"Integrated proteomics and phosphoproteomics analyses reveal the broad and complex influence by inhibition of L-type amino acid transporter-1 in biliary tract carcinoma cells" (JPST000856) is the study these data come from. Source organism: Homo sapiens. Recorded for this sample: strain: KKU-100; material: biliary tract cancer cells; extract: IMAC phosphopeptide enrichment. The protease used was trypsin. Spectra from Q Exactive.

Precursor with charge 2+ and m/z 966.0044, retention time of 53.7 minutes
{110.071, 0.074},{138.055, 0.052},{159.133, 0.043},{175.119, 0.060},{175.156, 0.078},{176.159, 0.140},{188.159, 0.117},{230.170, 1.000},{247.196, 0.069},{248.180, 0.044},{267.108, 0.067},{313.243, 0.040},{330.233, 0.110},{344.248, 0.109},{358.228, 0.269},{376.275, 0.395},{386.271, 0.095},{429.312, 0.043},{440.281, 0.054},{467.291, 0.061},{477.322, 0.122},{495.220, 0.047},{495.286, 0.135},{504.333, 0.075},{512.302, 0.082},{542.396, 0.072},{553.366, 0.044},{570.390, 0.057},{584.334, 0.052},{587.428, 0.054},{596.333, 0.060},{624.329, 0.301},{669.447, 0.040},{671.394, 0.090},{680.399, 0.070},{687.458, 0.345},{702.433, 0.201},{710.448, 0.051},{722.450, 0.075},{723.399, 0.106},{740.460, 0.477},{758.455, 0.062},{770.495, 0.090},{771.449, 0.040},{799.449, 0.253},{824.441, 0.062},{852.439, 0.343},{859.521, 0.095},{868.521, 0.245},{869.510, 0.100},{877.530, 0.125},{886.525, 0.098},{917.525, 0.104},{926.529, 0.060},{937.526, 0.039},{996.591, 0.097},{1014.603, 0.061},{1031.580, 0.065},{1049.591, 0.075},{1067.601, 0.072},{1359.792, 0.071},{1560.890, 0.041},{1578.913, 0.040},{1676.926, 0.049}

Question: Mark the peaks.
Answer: 376.28: y1 | 504.33: y2 | 702.43: y4 | 358.23: b1 | 495.29: b2 | 624.33: b3 | 723.40: b4 | 852.44: b5 | 771.45: y5-H3PO4 | 330.23: a1 | 467.29: a2 | 596.33: a3 | 824.44: a5 | 495.22: int. HEVE | 110.07: imm H | 230.17: intact tag

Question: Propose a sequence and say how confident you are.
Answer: [TMT6plex]-QHEVEIPS[Phospho]PTQK[TMT6plex]
Reliability: very strong
Alternative assignments: none close

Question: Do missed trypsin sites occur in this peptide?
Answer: Missed sites: 0.

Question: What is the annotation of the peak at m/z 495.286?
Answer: The annotation at m/z 495.286 is b2, which stands for the first 2 residues (QH), charge 1+.